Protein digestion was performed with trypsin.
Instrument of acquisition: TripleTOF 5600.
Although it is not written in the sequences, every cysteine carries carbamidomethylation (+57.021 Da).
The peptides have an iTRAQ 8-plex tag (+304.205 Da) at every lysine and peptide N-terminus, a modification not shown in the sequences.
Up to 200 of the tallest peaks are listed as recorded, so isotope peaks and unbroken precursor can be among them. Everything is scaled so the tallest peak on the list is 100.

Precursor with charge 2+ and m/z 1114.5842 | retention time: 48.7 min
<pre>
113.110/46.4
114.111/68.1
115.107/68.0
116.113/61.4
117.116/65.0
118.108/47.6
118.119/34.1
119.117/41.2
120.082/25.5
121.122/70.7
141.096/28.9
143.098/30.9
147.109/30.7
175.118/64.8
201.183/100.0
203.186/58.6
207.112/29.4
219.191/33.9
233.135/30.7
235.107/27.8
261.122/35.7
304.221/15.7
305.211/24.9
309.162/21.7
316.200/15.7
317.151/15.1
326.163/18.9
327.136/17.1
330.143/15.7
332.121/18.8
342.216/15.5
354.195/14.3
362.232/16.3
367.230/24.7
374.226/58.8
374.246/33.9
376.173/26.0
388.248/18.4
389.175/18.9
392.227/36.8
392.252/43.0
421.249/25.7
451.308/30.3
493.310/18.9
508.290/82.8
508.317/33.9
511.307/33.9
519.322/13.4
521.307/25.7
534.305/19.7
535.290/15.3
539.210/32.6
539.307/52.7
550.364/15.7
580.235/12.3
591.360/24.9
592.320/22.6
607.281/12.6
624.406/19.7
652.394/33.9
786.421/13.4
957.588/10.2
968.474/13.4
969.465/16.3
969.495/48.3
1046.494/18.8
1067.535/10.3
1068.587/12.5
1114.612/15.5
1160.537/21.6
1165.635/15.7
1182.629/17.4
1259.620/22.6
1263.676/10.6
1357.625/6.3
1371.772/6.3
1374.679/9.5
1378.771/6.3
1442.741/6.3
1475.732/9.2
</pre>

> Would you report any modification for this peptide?
No, nothing to report.

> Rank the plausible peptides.
SFITTDVNPYYDSFVR
P(correct): 0.99

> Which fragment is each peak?
175.118 y1; 421.249 y3; 508.290 y4; 1046.494 y8; 1160.537 y9; 1259.620 y10; 392.252 b1; 539.307 b2; 652.394 b3; 1068.587 b7; 1182.629 b8; 1442.741 b10; 1357.625 y11-NH3; 521.307 b2-H2O; 624.406 a3; 539.210 int. PYYD; 305.211 tag ion; 113.110 reporter ion; 114.111 reporter ion; 115.107 reporter ion; 116.113 reporter ion; 117.116 reporter ion; 118.108 reporter ion; 118.119 reporter ion; 119.117 reporter ion; 121.122 reporter ion